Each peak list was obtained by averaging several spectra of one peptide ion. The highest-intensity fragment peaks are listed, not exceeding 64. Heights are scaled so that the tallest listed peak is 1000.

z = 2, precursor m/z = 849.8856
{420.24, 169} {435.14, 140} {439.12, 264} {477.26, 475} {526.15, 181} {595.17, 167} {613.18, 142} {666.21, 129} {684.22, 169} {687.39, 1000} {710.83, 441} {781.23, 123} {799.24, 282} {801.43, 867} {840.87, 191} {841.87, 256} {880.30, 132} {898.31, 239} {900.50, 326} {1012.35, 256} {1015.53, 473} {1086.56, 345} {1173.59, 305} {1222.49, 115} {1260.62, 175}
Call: YDC(cam)SSADVNPIGSVSK
ID confidence: very high
Other contenders: none close
Monoisotopic mass: 1697.7567 Da
Intensity explained: 95%
Bonds covered: 10 of 15
Peak identities: 687.39 (y7); 801.43 (y8); 477.26 (y5); 1015.53 (y10); 710.83 (y14++); 1086.56 (y11); 900.50 (y9); 1173.59 (y12); 799.24 (b7); 439.12 (b3); 1012.35 (b9); 898.31 (b8); 840.87 (prec-H2O++); 526.15 (b4); 1260.62 (y13); 684.22 (b6); 420.24 (y4); 595.17 (b5-H2O); 613.18 (b5); 880.30 (b8-H2O); 666.21 (b6-H2O); 781.23 (b7-H2O); 1222.49 (b11)

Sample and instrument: Derived from Zea mays. Which fragmentation method? CID.